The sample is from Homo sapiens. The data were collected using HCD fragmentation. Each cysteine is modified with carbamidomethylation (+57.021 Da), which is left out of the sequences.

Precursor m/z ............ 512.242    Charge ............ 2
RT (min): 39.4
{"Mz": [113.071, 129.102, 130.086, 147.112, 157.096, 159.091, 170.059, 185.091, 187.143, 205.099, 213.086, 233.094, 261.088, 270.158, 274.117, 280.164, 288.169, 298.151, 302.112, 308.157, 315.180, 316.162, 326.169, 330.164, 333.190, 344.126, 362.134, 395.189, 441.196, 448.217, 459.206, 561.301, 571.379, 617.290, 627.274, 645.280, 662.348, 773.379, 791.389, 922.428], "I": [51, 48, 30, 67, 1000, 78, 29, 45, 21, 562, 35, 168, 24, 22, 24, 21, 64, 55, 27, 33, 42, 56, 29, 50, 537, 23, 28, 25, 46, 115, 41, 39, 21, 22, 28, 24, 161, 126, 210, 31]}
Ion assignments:
  205.10 a2
  333.19 y2
  791.39 y6
  233.09 b2
  662.35 y5
  773.38 y6-H2O
  448.22 y3
  159.09 imm(W)
  147.11 y1
  316.16 y2-NH3
  330.16 int. TID
  129.10 y1-H2O
  315.18 y2-H2O
  459.21 int. ETID
  561.30 y4
  922.43 y7
  130.09 y1-NH3
  362.13 b3
  302.11 int. DW
  261.09 int. ME
  274.12 int. DW-CO
  344.13 b3-H2O
Candidate: TMETIDWK 99%
Modifications: none
Chemical formula: C45H70N10O15S
Backbone bonds with an ion: 7 of 7
Species: Homo sapiens
Observed mass: 1022.469 Da